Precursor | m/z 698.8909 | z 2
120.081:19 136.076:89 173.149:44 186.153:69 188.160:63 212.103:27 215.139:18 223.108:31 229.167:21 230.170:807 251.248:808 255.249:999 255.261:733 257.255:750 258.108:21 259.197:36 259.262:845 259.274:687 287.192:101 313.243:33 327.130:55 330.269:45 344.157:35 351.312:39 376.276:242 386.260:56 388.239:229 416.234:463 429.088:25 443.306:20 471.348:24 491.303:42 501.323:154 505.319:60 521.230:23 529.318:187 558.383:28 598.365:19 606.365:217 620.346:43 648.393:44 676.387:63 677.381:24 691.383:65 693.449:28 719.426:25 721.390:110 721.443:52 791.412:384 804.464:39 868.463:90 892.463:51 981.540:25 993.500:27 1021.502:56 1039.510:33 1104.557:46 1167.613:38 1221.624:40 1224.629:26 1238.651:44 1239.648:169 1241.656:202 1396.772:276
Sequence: (+229.16)-GEIFDTEK(+229.16)
Match confidence: firm
Modifications: a TMT 6/10/11-plex tag on the N-terminus and a TMT 6/10/11-plex tag on K8; Backbone bonds with an ion: 7 of 7; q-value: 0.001; From protein: Large ribosomal subunit protein eL6 (A0A3Q2EC37); Location: 201-208; Species: Cyprinodon variegatus
Peak identities: 120.08: immonium F; 230.17: intact tag; 259.20: a(1); 287.19: b(1); 376.28: y(1); 388.24: a(2); 416.23: b(2); 501.32: a(3); 505.32: y(2); 529.32: b(3); 606.37: y(3); 648.39: a(4); 676.39: b(4); 721.39: y(4); 791.41: b(5); 868.46: y(5); 892.46: b(6); 981.54: y(6); 1021.50: b(7); 1396.77: precursor

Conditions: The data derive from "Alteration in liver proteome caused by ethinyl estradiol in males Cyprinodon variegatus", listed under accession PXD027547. The sample derives from Cyprinodon variegatus. Experimental condition: run type: fraction series; material: liver; sex: male; TMT mix: 5 ethinyl estradiol 100 ng/L pools and 5 solvent control (DMSO) pools; time: 7 days exposure. Protease used: trypsin. The instrument was LTQ Orbitrap Elite.